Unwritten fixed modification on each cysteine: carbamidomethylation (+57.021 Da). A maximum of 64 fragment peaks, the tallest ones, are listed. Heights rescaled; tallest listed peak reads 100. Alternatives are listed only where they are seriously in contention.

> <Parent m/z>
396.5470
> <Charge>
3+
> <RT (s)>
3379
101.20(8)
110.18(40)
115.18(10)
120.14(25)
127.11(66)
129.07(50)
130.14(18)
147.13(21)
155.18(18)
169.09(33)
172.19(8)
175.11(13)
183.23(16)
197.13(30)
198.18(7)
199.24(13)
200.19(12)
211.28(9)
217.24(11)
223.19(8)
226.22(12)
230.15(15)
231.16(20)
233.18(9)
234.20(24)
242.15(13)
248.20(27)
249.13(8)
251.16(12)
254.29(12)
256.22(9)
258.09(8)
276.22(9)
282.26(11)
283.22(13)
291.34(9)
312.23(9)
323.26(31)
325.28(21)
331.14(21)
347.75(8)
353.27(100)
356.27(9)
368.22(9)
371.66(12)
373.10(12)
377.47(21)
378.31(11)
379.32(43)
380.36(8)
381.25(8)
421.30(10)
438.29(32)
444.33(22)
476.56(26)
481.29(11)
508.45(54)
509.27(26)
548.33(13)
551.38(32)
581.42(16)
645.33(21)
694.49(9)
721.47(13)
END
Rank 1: GPQFLHIM[+15.9949]TK [0.99]
Mods: oxidation on M8 | Precursor mass error: +1.9 ppm | Intensity explained: 32% | Observed mass: 1186.619 Da | Stretches of unproven order: G1-P2, F4-L5, I7-M8
Fragment assignments: 110.18 is H immonium | 120.14 is F immonium | 127.11 is a2 | 129.07 is y1-18 | 147.13 is y1 | 155.18 is b2 | 230.15 is y2-18 | 231.16 is y2-17 | 248.20 is y2 | 283.22 is b3 | 323.26 is y5^2+ | 508.45 is y4 | 645.33 is y5

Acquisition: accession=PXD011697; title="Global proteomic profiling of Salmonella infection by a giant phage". Species of origin: Salmonella phage SPN3US. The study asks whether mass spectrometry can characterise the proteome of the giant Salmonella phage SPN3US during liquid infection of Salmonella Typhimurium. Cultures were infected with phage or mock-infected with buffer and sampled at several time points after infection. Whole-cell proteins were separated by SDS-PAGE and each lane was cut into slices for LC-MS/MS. Cells pelleted, boiled in SDS buffer, separated on 12% SDS-PAGE, each lane cut into six slices, reduced (TCEP), alkylated (iodoacetamide), trypsin digested in gel; HPLC-ESI-MS/MS on Orbitrap Fusion Lumos. The sample: material: cells; medium: M9CA medium with glucose. Digestion protease: trypsin. Instrument used: Orbitrap Fusion Lumos. Fragment masses are of low resolution, good to about 0.5 m/z.